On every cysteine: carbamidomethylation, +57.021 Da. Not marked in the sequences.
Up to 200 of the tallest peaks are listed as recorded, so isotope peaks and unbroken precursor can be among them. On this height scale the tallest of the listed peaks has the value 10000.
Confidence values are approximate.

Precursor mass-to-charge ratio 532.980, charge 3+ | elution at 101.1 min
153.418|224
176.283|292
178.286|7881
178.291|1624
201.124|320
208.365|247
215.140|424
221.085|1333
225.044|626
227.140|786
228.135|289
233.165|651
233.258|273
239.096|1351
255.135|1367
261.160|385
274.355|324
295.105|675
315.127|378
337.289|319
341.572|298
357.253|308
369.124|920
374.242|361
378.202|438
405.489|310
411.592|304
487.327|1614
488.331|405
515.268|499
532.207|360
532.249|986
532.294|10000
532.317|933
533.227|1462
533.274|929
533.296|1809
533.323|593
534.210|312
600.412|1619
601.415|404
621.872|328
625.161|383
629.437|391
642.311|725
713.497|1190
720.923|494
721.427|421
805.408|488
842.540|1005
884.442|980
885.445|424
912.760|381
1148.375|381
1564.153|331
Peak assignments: 374.24: y3+, 487.33: y4+, 600.41: y5+, 713.50: y6+, 357.25: y6++, 842.54: y7+, 720.92: y12++, 642.31: b6+, 884.44: b8+, 488.33: y4+ isotope, 601.42: y5+ isotope, 721.43: y12++ isotope, 885.45: b8+ isotope
Best hit: GVQEDILEILLNLK
Probability correct: 99%
Mods: none | Molecular formula: C72H125N17O23 | Calculated mass: 1595.9134 Da | Bonds covered: 7 of 13 | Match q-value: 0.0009 | Species: Escherichia coli | Precursor neutral mass: 1595.918 Da | Residues the ladder does not order: G1-V2, Q3-I6, N12-K14

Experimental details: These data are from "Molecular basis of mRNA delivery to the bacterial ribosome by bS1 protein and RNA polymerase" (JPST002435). The material is from Escherichia coli. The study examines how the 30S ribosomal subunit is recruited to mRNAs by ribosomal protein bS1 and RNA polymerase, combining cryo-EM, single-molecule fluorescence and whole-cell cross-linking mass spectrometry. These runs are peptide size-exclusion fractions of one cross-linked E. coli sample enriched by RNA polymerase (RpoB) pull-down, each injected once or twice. Sample conditions: fraction: peptide SEC fraction 8. Proteins were proteolysed with trypsin. For these measurements the instrument was Orbitrap Fusion Lumos and fragmentation was done by HCD.